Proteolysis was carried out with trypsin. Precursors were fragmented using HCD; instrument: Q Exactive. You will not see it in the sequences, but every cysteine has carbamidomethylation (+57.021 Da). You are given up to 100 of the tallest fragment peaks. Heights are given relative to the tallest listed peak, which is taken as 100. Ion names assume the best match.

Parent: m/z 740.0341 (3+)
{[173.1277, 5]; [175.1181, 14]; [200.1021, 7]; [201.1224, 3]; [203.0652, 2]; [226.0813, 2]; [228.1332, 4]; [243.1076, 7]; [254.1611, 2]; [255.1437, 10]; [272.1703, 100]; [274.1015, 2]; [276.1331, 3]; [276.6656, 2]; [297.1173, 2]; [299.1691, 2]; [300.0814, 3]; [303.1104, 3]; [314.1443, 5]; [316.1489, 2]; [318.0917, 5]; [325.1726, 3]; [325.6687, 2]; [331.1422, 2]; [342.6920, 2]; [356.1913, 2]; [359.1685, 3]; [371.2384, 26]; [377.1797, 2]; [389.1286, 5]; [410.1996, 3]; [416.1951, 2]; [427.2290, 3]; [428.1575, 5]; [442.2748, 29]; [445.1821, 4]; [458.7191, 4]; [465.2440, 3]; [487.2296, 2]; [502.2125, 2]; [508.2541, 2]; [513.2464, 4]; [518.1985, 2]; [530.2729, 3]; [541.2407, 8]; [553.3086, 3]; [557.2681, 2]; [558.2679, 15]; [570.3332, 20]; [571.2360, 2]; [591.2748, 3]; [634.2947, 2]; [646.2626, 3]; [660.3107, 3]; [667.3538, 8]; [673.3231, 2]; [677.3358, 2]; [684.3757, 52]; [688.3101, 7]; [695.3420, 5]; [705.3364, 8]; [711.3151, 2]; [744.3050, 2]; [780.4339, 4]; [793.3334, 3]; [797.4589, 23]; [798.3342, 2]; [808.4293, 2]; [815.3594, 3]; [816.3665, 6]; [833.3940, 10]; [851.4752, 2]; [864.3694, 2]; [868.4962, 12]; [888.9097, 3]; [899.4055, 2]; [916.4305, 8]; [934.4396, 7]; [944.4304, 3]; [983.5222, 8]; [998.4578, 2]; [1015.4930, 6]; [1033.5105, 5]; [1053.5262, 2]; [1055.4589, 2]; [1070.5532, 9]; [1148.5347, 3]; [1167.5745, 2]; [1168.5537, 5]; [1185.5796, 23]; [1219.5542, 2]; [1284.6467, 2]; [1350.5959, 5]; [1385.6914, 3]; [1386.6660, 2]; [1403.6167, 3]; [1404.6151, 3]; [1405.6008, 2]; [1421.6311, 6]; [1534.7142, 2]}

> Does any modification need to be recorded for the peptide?
None.

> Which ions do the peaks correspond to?
173.1277 int TV-CO
175.1181 y1+
200.1021 b3+
201.1224 int TV
203.0652 int DS
228.1332 int NL
243.1076 int NQ
254.1611 y2-H2O+
255.1437 y2-NH3+
272.1703 y2+
274.1015 int SDA
276.1331 int FQ
299.1691 int ALN
300.0814 int DSD-H2O
303.1104 int GMN
314.1443 int NQA
316.1489 int TVD
318.0917 int DSD
331.1422 b4+
342.6920 y6++
356.1913 int LNQ
359.1685 int FQT-H2O
371.2384 y3+
377.1797 int FQT
389.1286 int DSDA
416.1951 int GMNL
427.2290 int ALNQ
428.1575 b5-NH3+
442.2748 y4+
445.1821 b5+
530.2729 a6+
541.2407 b6-NH3+
553.3086 y5-NH3+
558.2679 b6+
570.3332 y5+
667.3538 y6-NH3+
677.3358 a7+
684.3757 y6+
688.3101 b7-NH3+
705.3364 b7+
780.4339 y7-NH3+
797.4589 y7+
816.3665 b8-NH3+
833.3940 b8+
851.4752 y8-NH3+
868.4962 y8+
916.4305 b9-H2O+
934.4396 b9+
983.5222 y9+
1015.4930 b10-H2O+
1033.5105 b10+
1053.5262 y10-NH3+
1070.5532 y10+
1148.5347 b11+
1167.5745 y11-H2O+
1168.5537 y11-NH3+
1185.5796 y11+
1284.6467 y12+
1350.5959 b13+
1385.6914 y13+
1403.6167 b14-H2O+
1404.6151 b14-NH3+
1421.6311 b14+
1534.7142 b15+

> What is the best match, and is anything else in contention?
AAGMNLFQTVDSDALNQAVPR
Match confidence: 0.99

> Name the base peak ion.
Ion: y2+. m/z: 272.1703. Corresponds to the last 2 residues (PR), charge 1+.